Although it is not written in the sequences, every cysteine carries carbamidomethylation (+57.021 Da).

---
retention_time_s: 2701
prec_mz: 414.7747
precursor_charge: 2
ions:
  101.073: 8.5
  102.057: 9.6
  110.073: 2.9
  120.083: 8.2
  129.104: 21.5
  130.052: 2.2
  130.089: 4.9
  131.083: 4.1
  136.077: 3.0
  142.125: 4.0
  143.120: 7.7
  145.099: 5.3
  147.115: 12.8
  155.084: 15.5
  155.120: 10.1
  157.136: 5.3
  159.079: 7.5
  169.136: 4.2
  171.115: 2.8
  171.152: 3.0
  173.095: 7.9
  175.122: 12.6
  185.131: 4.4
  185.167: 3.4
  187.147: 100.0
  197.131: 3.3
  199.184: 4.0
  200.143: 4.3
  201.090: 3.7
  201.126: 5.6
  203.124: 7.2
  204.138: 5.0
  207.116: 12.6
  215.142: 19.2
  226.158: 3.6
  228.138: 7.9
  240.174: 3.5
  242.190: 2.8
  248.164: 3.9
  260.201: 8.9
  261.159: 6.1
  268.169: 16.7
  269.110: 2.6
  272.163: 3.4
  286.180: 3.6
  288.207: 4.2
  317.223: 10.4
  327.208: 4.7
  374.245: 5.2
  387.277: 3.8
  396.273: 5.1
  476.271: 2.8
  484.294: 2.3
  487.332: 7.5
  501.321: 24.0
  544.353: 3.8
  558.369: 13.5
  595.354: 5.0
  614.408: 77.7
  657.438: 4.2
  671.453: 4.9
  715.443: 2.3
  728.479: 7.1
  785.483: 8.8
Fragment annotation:
* 175.122 = y_1 +R
* 288.207 = y_2 +I
* 387.277 = y_3 +V
* 501.321 = y_4 +N
* 614.408 = y_5 +I
* 215.142 = b_2 +TI
* 484.294 = y_4-NH3
* 197.131 = b_2-H2O
* 187.147 = a_2
* 200.143 = int(IN-CO)
* 228.138 = int(IN)
* 327.208 = int(INV)
Call: TIINVIR, probability 0.99
Precursor error: +14.4 ppm; Explained intensity: 44%; Protein match: 5-bromo-4-chloroindolyl phosphate hydrolysis protein (BTBSAS_110110, A0A291BZH7); Residues: 3-9; Observed mass: 827.535 Da
Likely co-fragmented peptide: TGLALLNK (2+, m/z 415.27): y_1 147.115, b_2 159.079, y_2 261.159, b_3 272.163, y_3 374.245, y_4 487.332, y_5 558.369, y_6 671.453, y_7 728.479

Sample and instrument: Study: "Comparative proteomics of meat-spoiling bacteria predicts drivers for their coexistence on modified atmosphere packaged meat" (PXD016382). Sample details: material: bacterial cells; medium: meat simulation medium; time: exponential growth phase. The protease used was trypsin. Data were collected with HCD fragmentation on Q Exactive HF-X.